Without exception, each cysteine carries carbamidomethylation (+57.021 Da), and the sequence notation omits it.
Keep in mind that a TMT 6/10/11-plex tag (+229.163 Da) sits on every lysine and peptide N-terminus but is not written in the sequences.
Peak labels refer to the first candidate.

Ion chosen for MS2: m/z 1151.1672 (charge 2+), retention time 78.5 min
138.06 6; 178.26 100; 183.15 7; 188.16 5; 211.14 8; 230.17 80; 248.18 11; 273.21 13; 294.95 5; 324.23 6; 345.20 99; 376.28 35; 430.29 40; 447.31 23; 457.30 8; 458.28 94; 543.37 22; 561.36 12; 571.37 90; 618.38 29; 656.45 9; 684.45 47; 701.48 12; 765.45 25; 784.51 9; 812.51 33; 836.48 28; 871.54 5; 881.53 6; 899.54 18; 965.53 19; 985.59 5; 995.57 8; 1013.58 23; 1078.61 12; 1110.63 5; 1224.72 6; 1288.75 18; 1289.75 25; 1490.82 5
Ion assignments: 376.28 (y1 +K), 447.31 (y2 +A), 561.36 (y3 +N), 618.38 (y4 +G), 765.45 (y5 +F), 836.48 (y6 +A), 965.53 (y7 +E), 1078.61 (y8 +L), 1288.75 (y10 +PL), 345.20 (b1 +D), 458.28 (b2 +I), 571.37 (b3 +I), 684.45 (b4 +L), 812.51 (b5 +Q), 899.54 (b6 +S), 1013.58 (b7 +N), 1110.63 (b8 +P), 881.53 (b6-H2O), 995.57 (b7-H2O), 430.29 (a2), 543.37 (a3), 656.45 (a4), 784.51 (a5), 871.54 (a6), 985.59 (a7), 183.15 (internal PL-CO), 211.14 (internal PL), 324.23 (internal PLL), 230.17 (intact tag), 1289.75 (y10 13C)
Top hit: DIILQSNPLLEAFGNAK
Conf.: 99%
Alternatives: none found
Modifications: only the fixed ones
Chemical formula: C99[13C]8H175N23[15N]2O30
Calculated mass: 2300.3146 Da
Error: +2.3 ppm
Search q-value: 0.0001
Observed mass: 2300.320 Da

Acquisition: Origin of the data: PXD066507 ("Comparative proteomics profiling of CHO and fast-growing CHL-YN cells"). organism=Cricetulus griseus. Recorded for this sample: tmt channels: CHO-K1-IgG cells, CHL-YN-IgG cells, lung tissue (triplicates); fraction: 24. The digest was prepared with trypsin. Measured on Orbitrap Fusion Lumos (HCD).